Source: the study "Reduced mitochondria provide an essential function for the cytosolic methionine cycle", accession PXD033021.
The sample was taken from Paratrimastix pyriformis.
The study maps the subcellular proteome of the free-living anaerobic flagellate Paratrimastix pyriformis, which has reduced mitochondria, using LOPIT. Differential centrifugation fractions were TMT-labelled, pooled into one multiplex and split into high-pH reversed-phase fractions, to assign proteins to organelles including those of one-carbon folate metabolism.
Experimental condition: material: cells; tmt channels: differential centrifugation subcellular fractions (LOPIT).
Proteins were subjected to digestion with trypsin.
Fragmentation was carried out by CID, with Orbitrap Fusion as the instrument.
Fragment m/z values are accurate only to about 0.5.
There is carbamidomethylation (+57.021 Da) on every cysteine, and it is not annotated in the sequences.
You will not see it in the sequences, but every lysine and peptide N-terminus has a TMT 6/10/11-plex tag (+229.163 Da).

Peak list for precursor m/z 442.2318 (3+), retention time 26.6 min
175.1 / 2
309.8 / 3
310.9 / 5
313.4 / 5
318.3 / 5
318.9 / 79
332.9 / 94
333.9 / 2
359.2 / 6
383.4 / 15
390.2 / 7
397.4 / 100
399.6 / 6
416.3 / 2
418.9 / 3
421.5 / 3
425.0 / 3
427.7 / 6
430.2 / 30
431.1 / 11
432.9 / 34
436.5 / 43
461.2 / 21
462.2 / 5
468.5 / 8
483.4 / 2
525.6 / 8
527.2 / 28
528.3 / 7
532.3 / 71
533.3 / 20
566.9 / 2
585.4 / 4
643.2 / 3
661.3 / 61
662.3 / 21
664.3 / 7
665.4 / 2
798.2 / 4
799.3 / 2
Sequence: EAPHEAANTR
Confidence in the match: 99%
Modifications: only the fixed ones
Chemical formula: C52[13C]4H90N17[15N]O19
Precursor mass error: +0.1 ppm
Intensity explained: 81%
Backbone bonds with an ion: 9 of 9
Stretches of unproven order: none
Labelled peaks: y1 (175.1), b4^2 (332.9), b1 (359.2), y3 (390.2), b5^2 (397.4), y7^2 (399.6), b2 (430.2), b2 M+1 (431.1), b6^2 (432.9), p-H2O^3 (436.5), y4 (461.2), y4 M+1 (462.2), b7^2 (468.5), b8^2 (525.6), b3 (527.2), b3 M+1 (528.3), y5 (532.3), y5 M+1 (533.3), y6-H2O (643.2), y6 (661.3), y6 M+1 (662.3), b4 (664.3), b4 M+1 (665.4)